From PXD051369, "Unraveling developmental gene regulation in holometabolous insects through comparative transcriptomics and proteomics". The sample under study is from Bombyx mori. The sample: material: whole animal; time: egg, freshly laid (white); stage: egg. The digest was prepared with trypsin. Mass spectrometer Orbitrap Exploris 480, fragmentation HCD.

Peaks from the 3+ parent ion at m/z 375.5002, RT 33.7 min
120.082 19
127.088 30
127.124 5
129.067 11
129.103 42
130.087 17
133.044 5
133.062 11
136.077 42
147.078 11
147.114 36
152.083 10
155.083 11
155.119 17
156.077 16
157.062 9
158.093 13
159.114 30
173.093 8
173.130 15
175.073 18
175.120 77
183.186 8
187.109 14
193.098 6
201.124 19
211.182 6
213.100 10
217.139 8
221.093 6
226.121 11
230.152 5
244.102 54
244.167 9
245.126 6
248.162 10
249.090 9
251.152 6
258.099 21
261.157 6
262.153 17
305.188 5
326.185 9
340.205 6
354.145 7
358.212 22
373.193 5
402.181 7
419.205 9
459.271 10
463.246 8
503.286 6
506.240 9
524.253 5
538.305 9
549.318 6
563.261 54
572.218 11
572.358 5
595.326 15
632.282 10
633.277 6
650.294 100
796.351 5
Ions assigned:
* 127.088 = a2+
* 155.083 = b2+
* 156.077 = y1+
* 213.100 = y2+
* 326.185 = y3+
* 463.246 = y4+
* 796.351 = y7+
ID: GPSSDSMHLGH 0.85
Calculated monoisotopic mass: 1123.4717 Da; Protein: Tryptophan--tRNA ligase, cytoplasmic (A0A8R1WEP8); Residues: 96-106; Protein's organism: Bombyx mori; Cleavage: one end was not made by the enzyme